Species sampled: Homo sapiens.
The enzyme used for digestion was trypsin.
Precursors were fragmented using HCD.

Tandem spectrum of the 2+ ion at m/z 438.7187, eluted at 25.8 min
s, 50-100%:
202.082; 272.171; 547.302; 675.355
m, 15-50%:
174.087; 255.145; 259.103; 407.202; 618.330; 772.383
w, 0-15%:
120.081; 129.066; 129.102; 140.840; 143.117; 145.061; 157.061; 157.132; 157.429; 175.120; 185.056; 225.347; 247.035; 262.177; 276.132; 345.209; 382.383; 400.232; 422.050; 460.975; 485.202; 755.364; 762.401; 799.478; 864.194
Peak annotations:
175.120	y1 +R
272.171	y2 +P
400.232	y3 +Q
547.302	y4 +F
618.330	y5 +A
675.355	y6 +G
762.401	y7 +S
202.082	b2 +NS
259.103	b3 +G
255.145	y2-NH3
185.056	b2-NH3
174.087	a2
129.066	internal-GA
145.061	internal-SG
276.132	internal-FQ
120.081	imm F
Likeliest peptide: NSGAFQPR
Confidence: secure, 99%
Chemical formula: C37H57N13O12
Theoretical neutral mass: 875.4250 Da
Error: -2.4 ppm
Intensity explained: 71%
Backbone bonds with an ion: 7 of 7
Source protein: Protein Wnt-10b (WNT10B, O00744)
Protein positions: 291-298
Taxon: Homo sapiens
Measured neutral mass: 875.423 Da